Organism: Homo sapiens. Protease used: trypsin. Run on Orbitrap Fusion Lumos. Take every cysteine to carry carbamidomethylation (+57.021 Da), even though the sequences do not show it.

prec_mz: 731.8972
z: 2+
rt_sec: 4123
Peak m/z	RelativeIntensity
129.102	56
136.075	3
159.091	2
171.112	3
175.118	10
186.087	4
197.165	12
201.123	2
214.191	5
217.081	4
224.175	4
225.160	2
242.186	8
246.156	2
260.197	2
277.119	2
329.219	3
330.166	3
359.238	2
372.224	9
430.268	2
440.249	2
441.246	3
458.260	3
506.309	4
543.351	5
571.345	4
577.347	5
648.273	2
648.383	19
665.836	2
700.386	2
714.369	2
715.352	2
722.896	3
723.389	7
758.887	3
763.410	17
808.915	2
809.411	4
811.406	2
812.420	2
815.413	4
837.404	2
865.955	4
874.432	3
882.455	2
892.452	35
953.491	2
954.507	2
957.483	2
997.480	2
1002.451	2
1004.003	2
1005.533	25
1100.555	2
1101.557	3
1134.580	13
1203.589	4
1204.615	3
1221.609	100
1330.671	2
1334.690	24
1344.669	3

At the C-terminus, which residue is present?
Arginine [R].

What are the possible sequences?
KISEIEDAAFLAR
Chance of being right: 99%

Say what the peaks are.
{"y11": 1221.609, "y8": 892.452, "y9": 1005.533, "y12": 1334.690, "y6": 648.383, "y7": 763.410, "y10": 1134.580, "y1": 175.118, "b2": 242.186, "precursor-NH3++": 723.389, "y5": 577.347, "a2": 214.191, "a5": 543.351, "b5": 571.345, "y11-H2O": 1203.589, "b7": 815.413, "y4": 506.309, "b2-H2O": 224.175, "SE internal": 217.081, "precursor-H2O++": 722.896, "ISE internal": 330.166, "b4": 458.260, "y8-H2O": 874.432, "b3": 329.219, "y2": 246.156, "b9": 957.483, "b2-NH3": 225.160, "b4-H2O": 440.249, "a4": 430.268, "y3": 359.238, "IS internal": 201.123, "b6": 700.386}

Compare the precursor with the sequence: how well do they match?
The m/z should be 731.8986 in theory, so the error is -2.0 ppm.